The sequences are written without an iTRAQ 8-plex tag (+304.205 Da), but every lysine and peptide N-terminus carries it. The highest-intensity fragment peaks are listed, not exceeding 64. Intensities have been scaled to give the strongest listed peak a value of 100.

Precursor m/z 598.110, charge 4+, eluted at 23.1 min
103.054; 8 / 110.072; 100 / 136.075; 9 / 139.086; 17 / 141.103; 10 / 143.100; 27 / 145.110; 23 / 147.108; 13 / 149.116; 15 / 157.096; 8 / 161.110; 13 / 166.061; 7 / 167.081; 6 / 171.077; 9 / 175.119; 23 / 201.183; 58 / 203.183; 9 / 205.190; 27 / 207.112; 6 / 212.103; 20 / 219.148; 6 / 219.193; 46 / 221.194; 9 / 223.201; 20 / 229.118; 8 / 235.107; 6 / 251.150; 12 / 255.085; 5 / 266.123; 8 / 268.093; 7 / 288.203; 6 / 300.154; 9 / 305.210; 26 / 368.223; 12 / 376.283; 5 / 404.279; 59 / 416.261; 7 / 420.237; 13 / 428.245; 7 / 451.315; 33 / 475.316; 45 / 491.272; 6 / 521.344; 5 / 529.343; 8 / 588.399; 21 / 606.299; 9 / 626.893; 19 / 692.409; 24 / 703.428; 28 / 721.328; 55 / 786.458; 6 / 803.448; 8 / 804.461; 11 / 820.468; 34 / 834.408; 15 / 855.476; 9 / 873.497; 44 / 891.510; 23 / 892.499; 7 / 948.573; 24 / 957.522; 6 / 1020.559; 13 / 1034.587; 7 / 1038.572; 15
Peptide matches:
#1 VALDTSFVPNTGKK (prob. 0.98)
PTMs: only the fixed ones
Monoisotopic mass: 2388.4145 Da
Intensity explained: 31%
Bond coverage: 9 of 13
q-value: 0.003
Order not fixed by the main ion series: T5-S6, P9-N10, T11-K13
Assignments:
103.054; 8 ? / 110.072; 100 ? / 136.075; 9 ? / 139.086; 17 ? / 141.103; 10 ? / 143.100; 27 ? / 145.110; 23 ? / 147.108; 13 ? / 149.116; 15 ? / 157.096; 8 ? / 161.110; 13 ? / 166.061; 7 ? / 167.081; 6 ? / 171.077; 9 ? / 175.119; 23 ? / 201.183; 58 ? / 203.183; 9 ? / 205.190; 27 ? / 207.112; 6 ? / 212.103; 20 ? / 219.148; 6 ? / 219.193; 46 ? / 221.194; 9 ? / 223.201; 20 ? / 229.118; 8 ? / 235.107; 6 ? / 251.150; 12 ? / 255.085; 5 ? / 266.123; 8 ? / 268.093; 7 ? / 288.203; 6 ? / 300.154; 9 int. ALD / 305.210; 26 tag ion / 368.223; 12 ? / 376.283; 5 a(1) / 404.279; 59 b(1) / 416.261; 7 ? / 420.237; 13 ? / 428.245; 7 ? / 451.315; 33 y(1) / 475.316; 45 b(2) / 491.272; 6 ? / 521.344; 5 y(4)++ / 529.343; 8 ? / 588.399; 21 b(3) / 606.299; 9 ? / 626.893; 19 y(6)++ / 692.409; 24 ? / 703.428; 28 b(4) / 721.328; 55 ? / 786.458; 6 b(5)-H2O / 803.448; 8 ? / 804.461; 11 ? / 820.468; 34 ? / 834.408; 15 ? / 855.476; 9 ? / 873.497; 44 b(6)-H2O / 891.510; 23 b(6) / 892.499; 7 y(11)-H2O++ / 948.573; 24 ? / 957.522; 6 ? / 1020.559; 13 b(7)-H2O / 1034.587; 7 ? / 1038.572; 15 b(7)

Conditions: Species of origin: Acanthochromis polyacanthus. Sample conditions: material: whole brain; time: juvenile, 5 weeks old; extract: protein, tryptic peptides, SCX fractionated; mixed channels: control and elevated CO2 (short-term, long-term, inter-generational) for sensitive and tolerant parental phenotypes. The proteins underwent trypsin digestion. Tandem mass spectra were obtained on Q Exactive HF.